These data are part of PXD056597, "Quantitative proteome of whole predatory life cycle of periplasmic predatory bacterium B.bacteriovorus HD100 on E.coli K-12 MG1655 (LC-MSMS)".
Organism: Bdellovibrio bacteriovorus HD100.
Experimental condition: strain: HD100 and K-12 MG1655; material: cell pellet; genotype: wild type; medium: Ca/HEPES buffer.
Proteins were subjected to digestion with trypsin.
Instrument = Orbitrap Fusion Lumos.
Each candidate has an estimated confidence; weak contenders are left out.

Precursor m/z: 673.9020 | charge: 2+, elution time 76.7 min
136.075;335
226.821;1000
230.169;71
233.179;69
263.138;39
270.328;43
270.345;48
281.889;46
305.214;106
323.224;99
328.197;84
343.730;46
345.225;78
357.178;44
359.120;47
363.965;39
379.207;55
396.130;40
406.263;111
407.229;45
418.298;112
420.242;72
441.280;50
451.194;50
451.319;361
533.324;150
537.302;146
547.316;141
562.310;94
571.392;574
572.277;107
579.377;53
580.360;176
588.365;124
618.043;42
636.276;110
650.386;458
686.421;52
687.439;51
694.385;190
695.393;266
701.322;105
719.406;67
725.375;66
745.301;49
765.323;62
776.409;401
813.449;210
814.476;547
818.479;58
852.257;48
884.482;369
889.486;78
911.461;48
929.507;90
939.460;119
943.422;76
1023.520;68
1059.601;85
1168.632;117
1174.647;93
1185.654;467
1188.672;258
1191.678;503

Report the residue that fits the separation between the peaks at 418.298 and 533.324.
Between the peaks lies a gap of 115.026, matching aspartate (D), for which the residue mass is 115.027.

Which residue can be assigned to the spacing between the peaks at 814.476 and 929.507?
For a gap of 115.031, the match is aspartate (D), with residue mass 115.027.

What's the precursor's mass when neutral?
1345.789 Da; that is (m/z − 1.00728) times 2.

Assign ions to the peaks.
whole tag = 305.21; y3-NH3 = 328.20; y3 = 345.23; AGDI internal = 357.18; DAGD internal = 359.12; b1 = 418.30; y4-NH3 = 441.28; b2 = 533.32; y5 = 571.39; y6 = 686.42; b5 = 776.41; y8 = 814.48; b6 = 889.49; y9 = 929.51; b8 = 1059.60

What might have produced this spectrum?
(+304.21)-LDAGDIIGIR - almost certain